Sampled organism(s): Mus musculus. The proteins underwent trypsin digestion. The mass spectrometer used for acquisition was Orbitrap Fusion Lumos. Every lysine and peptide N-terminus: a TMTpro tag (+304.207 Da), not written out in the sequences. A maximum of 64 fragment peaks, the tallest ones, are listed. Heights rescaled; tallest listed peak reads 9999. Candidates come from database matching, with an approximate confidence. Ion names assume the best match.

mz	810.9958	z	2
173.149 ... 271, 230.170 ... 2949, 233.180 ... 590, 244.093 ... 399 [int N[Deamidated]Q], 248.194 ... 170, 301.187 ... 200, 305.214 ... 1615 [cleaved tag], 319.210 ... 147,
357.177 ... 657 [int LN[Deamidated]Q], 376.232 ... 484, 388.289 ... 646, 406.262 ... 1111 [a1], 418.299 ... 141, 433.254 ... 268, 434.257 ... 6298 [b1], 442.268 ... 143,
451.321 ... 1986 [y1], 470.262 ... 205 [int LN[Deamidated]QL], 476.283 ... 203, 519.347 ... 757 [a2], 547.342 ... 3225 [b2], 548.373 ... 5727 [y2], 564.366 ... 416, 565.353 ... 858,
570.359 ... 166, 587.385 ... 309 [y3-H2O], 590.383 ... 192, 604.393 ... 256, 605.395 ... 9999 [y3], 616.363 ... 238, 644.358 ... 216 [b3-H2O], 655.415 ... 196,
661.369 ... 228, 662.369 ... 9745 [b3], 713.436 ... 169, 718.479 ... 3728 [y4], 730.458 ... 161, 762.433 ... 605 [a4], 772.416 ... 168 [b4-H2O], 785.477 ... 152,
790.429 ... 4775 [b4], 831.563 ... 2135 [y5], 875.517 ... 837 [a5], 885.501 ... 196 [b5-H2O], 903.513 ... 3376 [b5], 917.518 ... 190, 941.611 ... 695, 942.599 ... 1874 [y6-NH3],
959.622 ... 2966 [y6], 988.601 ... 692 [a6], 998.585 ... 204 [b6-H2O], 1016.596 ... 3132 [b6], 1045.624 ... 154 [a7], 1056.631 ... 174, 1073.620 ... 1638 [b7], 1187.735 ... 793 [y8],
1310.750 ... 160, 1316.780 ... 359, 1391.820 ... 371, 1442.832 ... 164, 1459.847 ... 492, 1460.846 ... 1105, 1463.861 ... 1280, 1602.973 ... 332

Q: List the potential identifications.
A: ELN[Deamidated]QLLGPK
How sure: 99%